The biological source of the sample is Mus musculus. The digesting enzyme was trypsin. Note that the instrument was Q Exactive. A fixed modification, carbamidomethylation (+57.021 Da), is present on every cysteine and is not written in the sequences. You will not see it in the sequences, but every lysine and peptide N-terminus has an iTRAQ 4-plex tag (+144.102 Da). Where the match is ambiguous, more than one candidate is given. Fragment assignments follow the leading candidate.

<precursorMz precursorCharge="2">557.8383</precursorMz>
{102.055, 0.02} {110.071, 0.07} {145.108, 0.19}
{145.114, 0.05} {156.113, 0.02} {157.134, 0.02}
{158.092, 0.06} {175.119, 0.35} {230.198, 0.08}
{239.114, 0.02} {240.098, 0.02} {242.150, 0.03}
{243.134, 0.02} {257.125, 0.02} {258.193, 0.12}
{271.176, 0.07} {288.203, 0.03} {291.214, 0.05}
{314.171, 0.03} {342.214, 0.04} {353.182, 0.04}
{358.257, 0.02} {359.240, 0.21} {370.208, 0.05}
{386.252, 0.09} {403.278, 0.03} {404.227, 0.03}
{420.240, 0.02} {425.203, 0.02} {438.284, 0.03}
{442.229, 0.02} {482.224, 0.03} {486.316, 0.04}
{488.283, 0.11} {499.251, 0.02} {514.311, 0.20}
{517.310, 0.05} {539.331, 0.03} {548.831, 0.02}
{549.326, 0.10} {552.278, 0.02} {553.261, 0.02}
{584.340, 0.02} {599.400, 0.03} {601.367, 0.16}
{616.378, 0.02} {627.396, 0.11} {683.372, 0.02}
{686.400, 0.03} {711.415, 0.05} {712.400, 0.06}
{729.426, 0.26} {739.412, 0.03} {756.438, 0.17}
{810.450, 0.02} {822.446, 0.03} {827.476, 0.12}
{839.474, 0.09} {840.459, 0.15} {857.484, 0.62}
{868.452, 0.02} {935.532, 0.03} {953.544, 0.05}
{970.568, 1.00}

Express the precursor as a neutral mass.
1113.662 Da, where the mass equals 2 times (m/z − 1.00728).

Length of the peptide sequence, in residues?
8 amino acid residues.

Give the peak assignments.
- 102.055: E immonium
- 145.108: cleaved tag
- 158.092: y1-NH3
- 175.119: y1
- 230.198: a1
- 242.150: int(QL)
- 243.134: int(LE)
- 257.125: int(QQ)
- 258.193: b1
- 271.176: y2-NH3
- 288.203: y2
- 314.171: int(LEA)
- 342.214: y3-NH3
- 358.257: a2
- 359.240: y3
- 370.208: int(QQL)
- 386.252: b2
- 420.240: y7-H2O++
- 442.229: int(QLEA)
- 486.316: a3
- 488.283: y4
- 499.251: int(QQLE)
- 514.311: b3
- 548.831: precursor-H2O++
- 549.326: precursor-NH3++
- 584.340: y5-NH3
- 599.400: a4
- 601.367: y5
- 627.396: b4
- 711.415: y6-H2O
- 712.400: y6-NH3
- 729.426: y6
- 739.412: b5-NH3
- 756.438: b5
- 810.450: b6-NH3
- 827.476: b6
- 839.474: y7-H2O
- 840.459: y7-NH3
- 857.484: y7

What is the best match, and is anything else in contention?
LQQLEALR
Match probability: 99%

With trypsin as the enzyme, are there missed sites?
The peptide contains none.